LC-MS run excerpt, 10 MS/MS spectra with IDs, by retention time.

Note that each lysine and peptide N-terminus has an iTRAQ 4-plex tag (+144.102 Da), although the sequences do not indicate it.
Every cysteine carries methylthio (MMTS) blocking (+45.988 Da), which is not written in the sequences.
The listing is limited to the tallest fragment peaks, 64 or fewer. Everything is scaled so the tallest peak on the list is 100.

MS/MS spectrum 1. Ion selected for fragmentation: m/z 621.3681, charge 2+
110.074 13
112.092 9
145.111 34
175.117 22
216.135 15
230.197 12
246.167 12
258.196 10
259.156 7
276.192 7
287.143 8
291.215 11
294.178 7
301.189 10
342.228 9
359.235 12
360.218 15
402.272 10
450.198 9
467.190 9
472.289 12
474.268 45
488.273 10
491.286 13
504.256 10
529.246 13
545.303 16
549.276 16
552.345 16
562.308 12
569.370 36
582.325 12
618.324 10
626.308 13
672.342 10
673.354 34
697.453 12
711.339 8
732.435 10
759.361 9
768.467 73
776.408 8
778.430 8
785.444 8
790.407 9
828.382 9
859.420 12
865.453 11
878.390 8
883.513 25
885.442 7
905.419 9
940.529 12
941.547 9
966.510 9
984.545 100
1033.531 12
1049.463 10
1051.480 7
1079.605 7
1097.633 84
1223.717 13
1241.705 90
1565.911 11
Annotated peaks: y1 at 175.12, a1 at 230.20, b1 at 258.20, b2 at 359.24, b3 at 474.27, b4 at 545.30, y5-NH3 at 552.35, y5 at 569.37, b5 at 673.35, y7 at 768.47, b7 at 883.51, y9 at 984.55
Suggested sequence: ITDAQPLIAR
Confidence in the match: very strong, 99%

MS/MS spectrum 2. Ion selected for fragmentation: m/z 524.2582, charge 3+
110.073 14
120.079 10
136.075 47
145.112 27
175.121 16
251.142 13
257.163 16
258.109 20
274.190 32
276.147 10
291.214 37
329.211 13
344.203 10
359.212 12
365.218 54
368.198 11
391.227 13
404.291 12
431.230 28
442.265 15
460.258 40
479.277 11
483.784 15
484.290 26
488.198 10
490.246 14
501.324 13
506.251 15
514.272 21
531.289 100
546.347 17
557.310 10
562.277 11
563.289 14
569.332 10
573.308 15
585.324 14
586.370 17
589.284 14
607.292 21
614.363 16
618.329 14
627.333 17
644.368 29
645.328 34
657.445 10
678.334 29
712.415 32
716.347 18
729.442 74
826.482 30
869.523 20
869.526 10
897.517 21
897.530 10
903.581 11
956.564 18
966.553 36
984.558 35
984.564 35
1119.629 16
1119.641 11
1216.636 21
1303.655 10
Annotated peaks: intact tag at 145.11, y1 at 175.12, y4 at 431.23, b3 at 506.25, y5 at 562.28, b4-H2O at 589.28, b4 at 607.29, b5 at 678.33
Suggested sequence: M(ox)VDTALAM(ox)MGQAR
Confidence in the match: strong, 85%
Alternatives: none of these [very weak, 15%]

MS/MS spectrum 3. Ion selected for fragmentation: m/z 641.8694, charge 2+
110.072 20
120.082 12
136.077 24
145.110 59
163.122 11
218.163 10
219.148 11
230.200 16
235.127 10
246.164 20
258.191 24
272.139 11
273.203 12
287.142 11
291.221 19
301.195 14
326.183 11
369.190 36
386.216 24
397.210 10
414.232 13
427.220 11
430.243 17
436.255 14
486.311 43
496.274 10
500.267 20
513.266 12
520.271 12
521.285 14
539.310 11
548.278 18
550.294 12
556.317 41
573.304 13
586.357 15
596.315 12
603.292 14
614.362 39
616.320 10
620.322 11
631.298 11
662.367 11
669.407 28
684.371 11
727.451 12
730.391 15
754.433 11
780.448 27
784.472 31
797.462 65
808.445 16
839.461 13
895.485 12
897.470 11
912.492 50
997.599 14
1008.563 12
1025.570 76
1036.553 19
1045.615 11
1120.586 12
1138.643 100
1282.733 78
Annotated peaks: intact tag at 145.11, a1 at 230.20, b1 at 258.19, y2-NH3 at 272.14, y3-NH3 at 369.19, y3 at 386.22, b3 at 486.31, y5 at 556.32, b4 at 614.36, y6 at 669.41, b5 at 727.45, y7-NH3 at 780.45, b6 at 784.47, y7 at 797.46, y8 at 912.49, y9-NH3 at 1008.56, y9 at 1025.57
Suggested sequence: ILDQLGLPNR
Confidence in the match: strong, 90%

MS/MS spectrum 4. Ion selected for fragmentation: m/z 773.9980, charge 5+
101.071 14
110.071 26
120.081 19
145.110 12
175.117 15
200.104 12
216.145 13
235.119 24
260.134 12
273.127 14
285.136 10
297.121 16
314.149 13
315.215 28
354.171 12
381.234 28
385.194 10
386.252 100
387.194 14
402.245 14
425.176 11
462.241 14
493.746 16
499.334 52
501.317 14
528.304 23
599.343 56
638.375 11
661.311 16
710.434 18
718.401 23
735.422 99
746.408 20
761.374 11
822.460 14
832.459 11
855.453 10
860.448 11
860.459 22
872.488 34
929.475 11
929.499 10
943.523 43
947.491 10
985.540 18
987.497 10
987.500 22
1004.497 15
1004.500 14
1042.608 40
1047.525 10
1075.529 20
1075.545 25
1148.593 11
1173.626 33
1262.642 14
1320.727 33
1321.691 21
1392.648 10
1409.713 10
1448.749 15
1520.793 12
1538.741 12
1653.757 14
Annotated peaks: imm(Q) at 101.07, imm(H) at 110.07, imm(F) at 120.08, intact tag at 145.11, y1 at 175.12, b1 at 216.15, b2 at 315.22, b3 at 386.25, y3 at 387.19, b4 at 499.33, b6 at 710.43, y10-NH3^2 at 761.37, y5 at 822.46, y6 at 985.54, y15-H2O^2 at 1075.53, y7 at 1148.59, y8 at 1262.64, y9-NH3 at 1392.65, y9 at 1409.71, y10 at 1538.74, y11 at 1653.76
Suggested sequence: AVALPNPSGQVINGVHHYTIDEFNYYYKPDR
Confidence in the match: strong, 90%

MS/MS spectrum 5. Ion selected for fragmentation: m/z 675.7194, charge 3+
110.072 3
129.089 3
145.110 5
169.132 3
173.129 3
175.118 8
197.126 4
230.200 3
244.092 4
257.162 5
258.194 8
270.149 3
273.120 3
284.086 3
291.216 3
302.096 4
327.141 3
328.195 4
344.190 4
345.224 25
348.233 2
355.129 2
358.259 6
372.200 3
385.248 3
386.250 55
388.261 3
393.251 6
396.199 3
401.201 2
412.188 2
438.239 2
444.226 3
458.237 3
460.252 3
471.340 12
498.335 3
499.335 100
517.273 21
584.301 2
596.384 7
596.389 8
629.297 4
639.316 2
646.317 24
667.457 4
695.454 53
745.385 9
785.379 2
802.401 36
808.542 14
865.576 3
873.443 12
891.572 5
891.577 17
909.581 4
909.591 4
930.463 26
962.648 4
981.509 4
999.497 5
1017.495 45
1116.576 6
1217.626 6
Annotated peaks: intact tag at 145.11, y1 at 175.12, a1 at 230.20, int(GDA) at 244.09, y2-NH3 at 257.16, b1 at 258.19, int(SGAG) at 273.12, int(EGD-H2O) at 284.09, int(EGD) at 302.10, y3-NH3 at 328.20, y3 at 345.22, a2 at 358.26, b2 at 386.25, y4 at 460.25, a3 at 471.34, b3 at 499.34, y5 at 517.27, b4 at 596.39, y6-NH3 at 629.30, y6 at 646.32, b5 at 695.45, y7 at 745.39, y8-NH3 at 785.38, y8 at 802.40, b6 at 808.54, y9 at 873.44, b7-H2O at 891.58, b7 at 909.59, y10 at 930.46, y11-H2O at 999.50, y11 at 1017.50, y12 at 1116.58, y13 at 1217.63
Suggested sequence: LQIPVLTVSGAGVEGDAVR
Confidence in the match: very strong, 99%

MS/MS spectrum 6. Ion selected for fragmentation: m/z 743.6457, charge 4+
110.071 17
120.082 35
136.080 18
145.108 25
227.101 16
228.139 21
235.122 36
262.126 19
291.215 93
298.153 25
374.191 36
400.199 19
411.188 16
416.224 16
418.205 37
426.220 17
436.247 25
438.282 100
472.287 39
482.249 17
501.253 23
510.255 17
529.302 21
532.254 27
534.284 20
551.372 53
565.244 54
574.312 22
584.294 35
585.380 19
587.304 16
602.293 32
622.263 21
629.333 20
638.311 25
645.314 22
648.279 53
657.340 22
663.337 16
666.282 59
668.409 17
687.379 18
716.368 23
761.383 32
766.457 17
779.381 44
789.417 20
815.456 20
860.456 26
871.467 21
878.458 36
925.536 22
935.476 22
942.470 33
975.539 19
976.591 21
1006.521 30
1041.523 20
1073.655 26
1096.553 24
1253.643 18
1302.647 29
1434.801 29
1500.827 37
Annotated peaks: imm(H) at 110.07, imm(F) at 120.08, intact tag at 145.11, y1 at 291.22, b3-H2O at 400.20, int(PSPE) at 411.19, b3 at 418.21, y2 at 438.28, int(PSPEV) at 510.26, int(PAEPH) at 532.25, y3 at 551.37, b4 at 565.24, b5-CH4SO at 602.29, b5-H2O at 648.28, b5 at 666.28, b6 at 779.38, b8-CH4SO at 871.47, b7 at 878.46, b8 at 935.48, y11 at 1434.80
Suggested sequence: DGTM(ox)TLVGAPAEPHPSPEVFNLIFK
Confidence in the match: strong, 90%

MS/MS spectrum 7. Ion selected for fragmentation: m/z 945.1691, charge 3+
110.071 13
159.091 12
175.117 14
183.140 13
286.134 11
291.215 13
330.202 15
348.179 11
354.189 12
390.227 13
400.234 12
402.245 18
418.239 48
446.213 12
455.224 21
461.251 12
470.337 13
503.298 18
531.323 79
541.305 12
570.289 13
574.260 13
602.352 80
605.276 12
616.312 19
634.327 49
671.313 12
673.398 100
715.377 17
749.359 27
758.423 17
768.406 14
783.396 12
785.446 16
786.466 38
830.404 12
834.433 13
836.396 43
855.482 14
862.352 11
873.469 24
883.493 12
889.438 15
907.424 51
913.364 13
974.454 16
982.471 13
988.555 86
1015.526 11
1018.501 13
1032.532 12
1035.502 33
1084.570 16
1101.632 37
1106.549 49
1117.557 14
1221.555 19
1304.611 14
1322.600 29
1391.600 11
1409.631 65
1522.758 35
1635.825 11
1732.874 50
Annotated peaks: y1 at 175.12, b3-H2O at 400.23, y3 at 402.25, b3 at 418.24, y4 at 503.30, b4 at 531.32, b5 at 602.35, y5-H2O at 616.31, y5 at 634.33, b6 at 673.40, y6 at 749.36, y7 at 836.40, y8 at 907.42, b9 at 988.56, y9 at 1035.50, b10 at 1101.63, y11 at 1221.56, y12-H2O at 1304.61, y12 at 1322.60, y13-H2O at 1391.60, y13 at 1409.63, y15 at 1635.83, y16 at 1732.87
Suggested sequence: TTAIAALSDIPIISTDAQASDMTLNR
Confidence in the match: very strong, 99%

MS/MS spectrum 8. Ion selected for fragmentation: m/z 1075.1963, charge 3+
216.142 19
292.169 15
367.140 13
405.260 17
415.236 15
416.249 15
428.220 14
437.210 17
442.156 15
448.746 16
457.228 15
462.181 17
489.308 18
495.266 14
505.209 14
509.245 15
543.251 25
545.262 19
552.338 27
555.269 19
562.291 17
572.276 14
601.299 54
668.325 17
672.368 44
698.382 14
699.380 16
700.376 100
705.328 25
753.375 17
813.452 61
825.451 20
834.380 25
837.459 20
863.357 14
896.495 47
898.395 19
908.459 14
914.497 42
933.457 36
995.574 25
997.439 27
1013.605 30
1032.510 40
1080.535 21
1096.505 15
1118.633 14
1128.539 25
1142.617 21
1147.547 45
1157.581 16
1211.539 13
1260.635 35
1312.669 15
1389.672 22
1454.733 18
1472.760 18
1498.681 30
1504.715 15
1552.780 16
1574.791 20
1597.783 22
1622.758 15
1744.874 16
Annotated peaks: b3 at 415.24, y3 at 437.21, int(ELDV) at 457.23, b5 at 601.30, b6 at 700.38, y6-CH4SO at 705.33, b7 at 813.45, b8-H2O at 896.50, b8 at 914.50, b9-H2O at 995.57, y8 at 997.44, y9-CH4SO at 1032.51, y9 at 1096.51, b10 at 1142.62, y10 at 1211.54, b14-H2O at 1454.73, b14 at 1472.76
Suggested sequence: VGNEGVITVEEGSGLANELDVVEGM(ox)QFDR
Confidence in the match: strong, 90%

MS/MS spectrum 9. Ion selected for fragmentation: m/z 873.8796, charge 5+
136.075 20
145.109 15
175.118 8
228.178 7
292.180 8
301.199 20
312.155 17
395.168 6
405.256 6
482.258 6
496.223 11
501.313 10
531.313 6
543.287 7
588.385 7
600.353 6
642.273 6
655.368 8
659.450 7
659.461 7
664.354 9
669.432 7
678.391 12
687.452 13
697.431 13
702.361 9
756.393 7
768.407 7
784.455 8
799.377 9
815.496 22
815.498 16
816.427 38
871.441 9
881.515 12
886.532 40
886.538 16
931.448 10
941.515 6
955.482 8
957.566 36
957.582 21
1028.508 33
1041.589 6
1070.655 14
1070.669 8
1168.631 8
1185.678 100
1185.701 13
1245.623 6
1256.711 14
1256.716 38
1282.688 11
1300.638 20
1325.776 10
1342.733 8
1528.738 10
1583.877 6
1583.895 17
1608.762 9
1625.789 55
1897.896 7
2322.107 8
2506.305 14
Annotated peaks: imm(Y) at 136.08, intact tag at 145.11, y1 at 175.12, int(PVD) at 312.16, int(DIK) at 501.31, b4-H2O at 669.43, b11^2 at 678.39, b4 at 687.45, b5 at 815.50, y7 at 816.43, b6 at 886.53, y8 at 931.45, b7 at 957.57, y9 at 1028.51, b26^3 at 1041.59, b8 at 1070.66, b9 at 1185.68, b10 at 1256.72, y12 at 1300.64, y14 at 1528.74, b13 at 1583.90, y15-NH3 at 1608.76, y15 at 1625.79, y22 at 2506.31
Suggested sequence: NKGVQAALDAVLDYLPSPVDIKPVEGTNPDNGEEIVR
Confidence in the match: very strong, 99%

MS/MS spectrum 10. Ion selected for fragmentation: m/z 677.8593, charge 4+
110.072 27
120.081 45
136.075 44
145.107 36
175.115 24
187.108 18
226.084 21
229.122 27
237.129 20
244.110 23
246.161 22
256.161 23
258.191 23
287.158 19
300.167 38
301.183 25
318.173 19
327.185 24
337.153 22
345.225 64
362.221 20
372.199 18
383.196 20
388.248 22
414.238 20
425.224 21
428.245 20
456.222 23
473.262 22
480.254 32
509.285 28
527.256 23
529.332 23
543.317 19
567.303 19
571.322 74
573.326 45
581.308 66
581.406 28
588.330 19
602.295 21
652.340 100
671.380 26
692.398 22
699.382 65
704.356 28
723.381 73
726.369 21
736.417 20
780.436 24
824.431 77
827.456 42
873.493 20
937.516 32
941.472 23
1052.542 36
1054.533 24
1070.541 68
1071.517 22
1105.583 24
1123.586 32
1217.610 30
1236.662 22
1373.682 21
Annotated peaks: imm(F) at 120.08, imm(Y) at 136.08, int(DL) at 229.12, b1 at 258.19, y3-NH3 at 300.17, b2 at 345.23, y4 at 480.25, b4 at 571.32, y5 at 581.31, y6 at 652.34, b5 at 699.38, y7 at 723.38, y8 at 824.43, y9 at 937.52, b7 at 941.47, y10 at 1052.54, b8 at 1070.54, y11-H2O at 1105.58, y11 at 1123.59, b9 at 1217.61, y12 at 1236.66, b11 at 1373.68
Suggested sequence: LSPEQQNEFVGVLADLTAATYAAR
Confidence in the match: very strong, 99%

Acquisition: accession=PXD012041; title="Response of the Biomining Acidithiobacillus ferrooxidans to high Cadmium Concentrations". Sample: Acidithiobacillus ferrooxidans ATCC 53993. Sample conditions: strain: ATCC 53993; material: cells; itraq mix: control (114), adapted to 100 mM CdSO4 (115), 60 min shock in 75 mM CdSO4 (116). The protease used was trypsin. Recorded on TripleTOF 5600.